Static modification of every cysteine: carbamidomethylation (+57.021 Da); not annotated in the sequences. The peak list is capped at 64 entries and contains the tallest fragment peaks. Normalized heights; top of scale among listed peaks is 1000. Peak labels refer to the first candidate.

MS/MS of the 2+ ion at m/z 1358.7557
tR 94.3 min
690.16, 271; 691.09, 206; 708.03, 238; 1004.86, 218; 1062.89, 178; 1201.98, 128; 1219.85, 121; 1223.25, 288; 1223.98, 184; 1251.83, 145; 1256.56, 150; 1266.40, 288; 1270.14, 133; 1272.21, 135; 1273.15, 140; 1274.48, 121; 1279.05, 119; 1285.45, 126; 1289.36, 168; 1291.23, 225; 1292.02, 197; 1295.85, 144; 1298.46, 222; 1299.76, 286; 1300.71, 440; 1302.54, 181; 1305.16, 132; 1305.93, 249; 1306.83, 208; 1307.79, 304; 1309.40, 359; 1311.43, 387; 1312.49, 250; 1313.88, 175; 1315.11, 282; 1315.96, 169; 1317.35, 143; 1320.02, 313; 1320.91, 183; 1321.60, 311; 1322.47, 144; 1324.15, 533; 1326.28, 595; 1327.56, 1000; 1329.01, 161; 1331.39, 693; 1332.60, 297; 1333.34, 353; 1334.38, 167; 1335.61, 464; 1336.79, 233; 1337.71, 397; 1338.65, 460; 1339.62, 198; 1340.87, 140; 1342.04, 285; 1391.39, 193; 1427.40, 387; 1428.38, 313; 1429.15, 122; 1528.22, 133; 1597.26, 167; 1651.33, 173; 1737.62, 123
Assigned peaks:
- 1223.25: y(23)++
Best hit: SPSPLLLPAQDAVTPLSELEAIDLVK 90%
Modified residues: none
Chemical formula: C123H206N28O40
Monoisotopic mass: 2715.4946 Da
Bonds covered: 1 of 25
Precursor neutral mass: 2715.497 Da

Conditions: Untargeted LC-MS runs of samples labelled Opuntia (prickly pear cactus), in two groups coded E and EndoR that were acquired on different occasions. The sample was digested using trypsin. Tandem mass spectra were obtained by CID. Fragment m/z values are accurate only to about 0.5.